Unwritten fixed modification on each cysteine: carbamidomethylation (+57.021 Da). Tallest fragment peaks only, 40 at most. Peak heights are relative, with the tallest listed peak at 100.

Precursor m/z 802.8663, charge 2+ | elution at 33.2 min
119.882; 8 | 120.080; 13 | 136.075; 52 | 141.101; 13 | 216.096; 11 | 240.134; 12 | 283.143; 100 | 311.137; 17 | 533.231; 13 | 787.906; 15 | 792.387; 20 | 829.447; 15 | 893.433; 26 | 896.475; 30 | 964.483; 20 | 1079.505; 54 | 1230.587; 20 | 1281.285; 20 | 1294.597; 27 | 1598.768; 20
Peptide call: YFSQDATLQQM[Oxidation]EK, probable
PTMs: oxidation on M11; Elemental formula: C69H105N17O25S; Precursor mass error: -0.5 ppm; Explained intensity: 74%; Backbone bonds with an ion: 5 of 12; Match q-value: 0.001; Protein: Uncharacterized protein (GSPATT00039279001, A0D5H9); Position in protein: 1331-1343; Neutral mass: 1603.718 Da; Residues the ladder does not order: Y1-F2, S3-Q4, L8-K13
Assignments:
792.387	y6
893.433	y7
964.483	y8
1079.505	y9
1294.597	y11
311.137	b2
533.231	y4-H2O
1230.587	y11-CH4SO
283.143	a2
216.096	internal-SQ
120.080	immonium F
136.075	immonium Y

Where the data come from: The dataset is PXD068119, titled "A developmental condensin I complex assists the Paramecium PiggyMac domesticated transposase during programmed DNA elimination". Material from Paramecium tetraurelia was analysed. enzyme=trypsin. Measured on timsTOF Pro 2.